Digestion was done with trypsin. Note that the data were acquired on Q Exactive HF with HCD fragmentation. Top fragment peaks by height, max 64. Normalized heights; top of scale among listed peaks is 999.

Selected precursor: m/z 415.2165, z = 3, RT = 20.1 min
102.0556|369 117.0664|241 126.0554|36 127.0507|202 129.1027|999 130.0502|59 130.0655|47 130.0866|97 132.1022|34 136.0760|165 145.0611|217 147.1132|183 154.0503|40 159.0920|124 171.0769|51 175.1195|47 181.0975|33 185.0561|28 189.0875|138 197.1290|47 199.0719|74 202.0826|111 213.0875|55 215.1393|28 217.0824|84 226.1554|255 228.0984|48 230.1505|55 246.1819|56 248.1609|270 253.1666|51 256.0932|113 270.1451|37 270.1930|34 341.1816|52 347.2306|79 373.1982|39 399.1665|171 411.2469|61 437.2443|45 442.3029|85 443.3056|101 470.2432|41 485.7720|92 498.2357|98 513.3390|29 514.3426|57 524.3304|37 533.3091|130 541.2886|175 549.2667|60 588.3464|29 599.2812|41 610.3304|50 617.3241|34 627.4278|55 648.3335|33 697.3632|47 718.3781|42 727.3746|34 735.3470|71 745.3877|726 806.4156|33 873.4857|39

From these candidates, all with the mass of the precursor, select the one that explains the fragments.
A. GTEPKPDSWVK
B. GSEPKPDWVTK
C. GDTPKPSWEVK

Choice B (GSEPKPDWVTK). Per candidate, the matched b and y ions number 4 for A, 12 for B and 9 for C.

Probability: 0.99
Identified fragments: y1 = 147.1132 | y2 = 248.1609 | y3 = 347.2306 | y4 = 533.3091 | y5 = 648.3335 | y6 = 745.3877 | y6^2+ = 373.1982 | y7 = 873.4857 | y7^2+ = 437.2443 | y8^2+ = 485.7720 | b2 = 145.0611 | b10^2+ = 549.2667 | y1-H2O = 129.1027 | y1-NH3 = 130.0866 | y2-H2O = 230.1505 | y6-H2O = 727.3746 | y9-H2O^2+ = 541.2886 | b2-H2O = 127.0507 | b3-H2O = 256.0932 | a2 = 117.0664 | internal SE-CO = 189.0875 | internal SE-H2O = 199.0719 | internal PD = 213.0875 | internal SE = 217.0824 | internal PK = 226.1554 | internal KPD = 341.1816 | internal PDW = 399.1665 | internal PDWV = 498.2357 | internal PDWVT = 599.2812 | imm E = 102.0556 | imm W = 159.0920